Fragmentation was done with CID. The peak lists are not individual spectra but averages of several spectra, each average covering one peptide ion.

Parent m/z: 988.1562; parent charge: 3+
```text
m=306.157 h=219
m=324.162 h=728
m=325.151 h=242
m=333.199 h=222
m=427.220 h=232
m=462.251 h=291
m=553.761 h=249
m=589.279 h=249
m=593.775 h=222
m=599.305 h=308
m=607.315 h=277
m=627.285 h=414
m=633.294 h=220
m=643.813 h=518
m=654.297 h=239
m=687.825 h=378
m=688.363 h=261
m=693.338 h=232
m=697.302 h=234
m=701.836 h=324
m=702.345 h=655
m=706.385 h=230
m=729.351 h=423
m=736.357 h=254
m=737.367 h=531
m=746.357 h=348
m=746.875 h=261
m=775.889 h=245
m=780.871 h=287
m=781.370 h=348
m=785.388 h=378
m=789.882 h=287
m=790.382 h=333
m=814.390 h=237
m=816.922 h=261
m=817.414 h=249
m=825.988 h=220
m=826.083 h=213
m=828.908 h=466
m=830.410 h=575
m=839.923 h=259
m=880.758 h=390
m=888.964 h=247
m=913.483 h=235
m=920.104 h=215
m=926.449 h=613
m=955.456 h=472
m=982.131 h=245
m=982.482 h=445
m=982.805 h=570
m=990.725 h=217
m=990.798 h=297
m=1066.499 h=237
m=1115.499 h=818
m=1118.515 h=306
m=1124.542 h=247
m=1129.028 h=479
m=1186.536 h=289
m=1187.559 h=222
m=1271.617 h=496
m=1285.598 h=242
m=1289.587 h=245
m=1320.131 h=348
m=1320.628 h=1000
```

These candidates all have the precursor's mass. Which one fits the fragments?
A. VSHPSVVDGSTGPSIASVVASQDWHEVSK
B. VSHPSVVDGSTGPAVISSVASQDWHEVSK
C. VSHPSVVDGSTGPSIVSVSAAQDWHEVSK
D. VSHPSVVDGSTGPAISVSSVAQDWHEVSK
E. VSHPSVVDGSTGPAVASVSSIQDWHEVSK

VSHPSVVDGSTGPSIASVVASQDWHEVSK (A).

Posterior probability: 0.99
Assignments: 306.16 b3-H2O; 324.16 b3; 462.25 y4; 593.78 y10++; 599.31 y5; 607.32 b6; 654.30 b14++; 688.36 b7-H2O; 701.84 b15-H2O++; 706.39 b7; 736.36 y13++; 737.37 b16-H2O++; 746.36 b16++; 780.87 b17-H2O++; 781.37 b17-H2O++ iso1; 785.39 y6; 789.88 b17++; 790.38 b17++ iso1; 830.41 b18-H2O++; 888.96 b19++; 982.13 precursor-H2O+++; 982.48 precursor-NH3+++; 982.81 precursor-NH3+++ iso1; 1066.50 b11; 1115.50 y9; 1129.03 y22++; 1186.54 y10; 1187.56 y10 iso1; 1271.62 y25++; 1285.60 y11; 1289.59 b14-H2O; 1320.13 y26++; 1320.63 y26++ iso1